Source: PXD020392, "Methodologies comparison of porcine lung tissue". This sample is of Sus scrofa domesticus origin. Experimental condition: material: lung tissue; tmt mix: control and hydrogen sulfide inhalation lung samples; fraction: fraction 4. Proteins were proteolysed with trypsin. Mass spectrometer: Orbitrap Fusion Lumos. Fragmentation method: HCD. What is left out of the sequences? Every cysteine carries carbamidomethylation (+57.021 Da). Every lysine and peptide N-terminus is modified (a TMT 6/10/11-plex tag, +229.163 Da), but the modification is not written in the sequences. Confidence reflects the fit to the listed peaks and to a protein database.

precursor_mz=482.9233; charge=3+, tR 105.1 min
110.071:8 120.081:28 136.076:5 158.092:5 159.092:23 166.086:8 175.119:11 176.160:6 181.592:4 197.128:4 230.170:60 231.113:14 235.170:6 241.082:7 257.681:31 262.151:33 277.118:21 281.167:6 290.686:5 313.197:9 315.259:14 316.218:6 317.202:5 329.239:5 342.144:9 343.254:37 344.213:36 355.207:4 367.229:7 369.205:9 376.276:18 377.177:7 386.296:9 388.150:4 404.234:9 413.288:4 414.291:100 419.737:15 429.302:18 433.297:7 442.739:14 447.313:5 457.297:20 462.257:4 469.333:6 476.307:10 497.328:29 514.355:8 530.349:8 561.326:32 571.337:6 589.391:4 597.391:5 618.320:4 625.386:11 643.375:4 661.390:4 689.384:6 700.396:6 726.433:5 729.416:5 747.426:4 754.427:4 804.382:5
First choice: NIWGEQIDSR
Conf.: confident
Chemical formula: C60[13C]4H100N17[15N]O20; Calculated mass: 1445.7466 Da; Precursor error: +1.0 ppm; Bonds covered: 8 of 9; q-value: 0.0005
Annotation: 158.092 [y1-NH3], 159.092 [imm W], 175.119 [y1], 230.170 [cleaved tag], 262.151 [y2], 316.218 [a1], 344.213 [b1], 377.177 [y3], 429.302 [a2], 457.297 [b2], 618.320 [y5], 643.375 [b3], 700.396 [b4], 804.382 [y7]